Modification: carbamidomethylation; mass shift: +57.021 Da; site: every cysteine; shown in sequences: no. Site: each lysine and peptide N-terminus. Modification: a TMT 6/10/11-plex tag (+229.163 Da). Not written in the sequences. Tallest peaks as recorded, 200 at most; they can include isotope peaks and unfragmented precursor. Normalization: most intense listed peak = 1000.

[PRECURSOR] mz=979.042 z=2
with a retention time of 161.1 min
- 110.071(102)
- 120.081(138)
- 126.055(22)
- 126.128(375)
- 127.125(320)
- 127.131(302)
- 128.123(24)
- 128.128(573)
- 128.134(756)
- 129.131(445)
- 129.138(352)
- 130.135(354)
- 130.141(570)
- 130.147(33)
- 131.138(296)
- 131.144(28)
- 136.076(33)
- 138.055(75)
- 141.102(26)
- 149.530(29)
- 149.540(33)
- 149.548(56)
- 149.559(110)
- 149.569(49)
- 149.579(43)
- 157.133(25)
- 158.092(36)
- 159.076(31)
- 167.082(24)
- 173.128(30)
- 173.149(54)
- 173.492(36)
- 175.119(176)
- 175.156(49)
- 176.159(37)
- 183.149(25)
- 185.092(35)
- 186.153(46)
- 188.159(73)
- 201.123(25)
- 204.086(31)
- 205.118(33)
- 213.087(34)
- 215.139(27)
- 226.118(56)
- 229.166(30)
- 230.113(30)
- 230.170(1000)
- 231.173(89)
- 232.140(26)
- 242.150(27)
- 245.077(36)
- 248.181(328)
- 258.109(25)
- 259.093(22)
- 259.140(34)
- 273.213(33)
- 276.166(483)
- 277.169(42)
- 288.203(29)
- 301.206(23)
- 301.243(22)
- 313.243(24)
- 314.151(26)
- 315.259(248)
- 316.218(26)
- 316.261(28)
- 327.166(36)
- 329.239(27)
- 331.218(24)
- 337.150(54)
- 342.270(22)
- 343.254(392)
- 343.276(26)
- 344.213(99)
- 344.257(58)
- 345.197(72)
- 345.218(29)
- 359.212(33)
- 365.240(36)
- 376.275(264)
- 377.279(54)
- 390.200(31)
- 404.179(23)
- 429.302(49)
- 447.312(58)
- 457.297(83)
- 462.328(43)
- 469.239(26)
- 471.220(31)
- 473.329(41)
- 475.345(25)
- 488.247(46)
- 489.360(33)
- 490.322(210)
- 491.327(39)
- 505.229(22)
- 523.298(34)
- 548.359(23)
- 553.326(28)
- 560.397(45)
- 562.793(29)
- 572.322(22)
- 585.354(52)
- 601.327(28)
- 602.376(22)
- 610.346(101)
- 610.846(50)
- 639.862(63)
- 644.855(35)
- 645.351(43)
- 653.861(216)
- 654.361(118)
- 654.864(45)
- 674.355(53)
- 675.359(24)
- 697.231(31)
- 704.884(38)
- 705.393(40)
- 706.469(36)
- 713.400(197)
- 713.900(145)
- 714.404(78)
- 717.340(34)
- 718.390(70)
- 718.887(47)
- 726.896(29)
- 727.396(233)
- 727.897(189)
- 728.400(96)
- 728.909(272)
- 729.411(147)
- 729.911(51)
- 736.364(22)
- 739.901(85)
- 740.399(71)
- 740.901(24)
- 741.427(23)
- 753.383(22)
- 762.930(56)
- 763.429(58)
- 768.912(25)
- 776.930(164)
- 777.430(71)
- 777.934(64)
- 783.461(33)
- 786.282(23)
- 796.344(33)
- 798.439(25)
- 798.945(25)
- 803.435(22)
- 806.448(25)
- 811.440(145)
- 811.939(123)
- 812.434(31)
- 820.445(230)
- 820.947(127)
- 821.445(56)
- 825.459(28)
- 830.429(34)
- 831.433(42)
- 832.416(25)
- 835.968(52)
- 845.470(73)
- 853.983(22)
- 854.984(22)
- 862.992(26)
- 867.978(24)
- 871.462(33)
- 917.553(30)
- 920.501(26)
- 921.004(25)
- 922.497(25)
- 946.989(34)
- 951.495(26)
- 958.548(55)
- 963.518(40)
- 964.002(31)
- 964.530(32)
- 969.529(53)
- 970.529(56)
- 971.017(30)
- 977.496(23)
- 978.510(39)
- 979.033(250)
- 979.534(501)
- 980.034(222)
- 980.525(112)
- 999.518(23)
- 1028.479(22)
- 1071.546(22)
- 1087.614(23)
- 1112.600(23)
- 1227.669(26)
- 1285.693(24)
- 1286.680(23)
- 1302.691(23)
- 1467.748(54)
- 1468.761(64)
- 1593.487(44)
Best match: IFPGSNIQGVNLPDTR
Probability: 0.99
Formula: C84[13C]4H142N23[15N]O26 | Calculated mass: 1956.0632 Da | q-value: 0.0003 | Neutral mass: 1956.069 Da | Order taken from the database: P3-N6, G9-N11, P13-D14
Assigned peaks: Imm-F (120.081), reporter ion (126.128), reporter ion (127.125), reporter ion (127.131), reporter ion (128.123), reporter ion (128.128), reporter ion (128.134), reporter ion (129.131), reporter ion (129.138), reporter ion (130.135), reporter ion (130.141), reporter ion (130.147), reporter ion (131.138), reporter ion (131.144), y1-17 (158.092), y1 (175.119), whole tag (230.170), whole tag iso1 (231.173), y2-17 (259.140), y2 (276.166), y2 iso1 (277.169), a1 (315.259), a1 iso1 (316.261), b1 (343.254), b1 iso1 (344.257), a2 (462.328), int PGSNI (469.239), y4-17 (471.220), y4 (488.247), b2 (490.322), b2 iso1 (491.327), y5 (601.327), b6 (845.470), y8 (871.462), b7 (958.548), prec-17^2+ (970.529), prec^2+ (979.033), prec^2+ iso1 (979.534), prec^2+ iso2 (980.034), y9 (999.518), y10 (1112.600), y14 (1467.748), y14 iso1 (1468.761)

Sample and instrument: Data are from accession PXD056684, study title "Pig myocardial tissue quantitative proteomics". The analysed material came from Sus scrofa domesticus. Recorded for this sample: strain: Large White; material: myocardial tissue. enzyme=trypsin. Fragmentation by HCD; spectra measured on Orbitrap Fusion.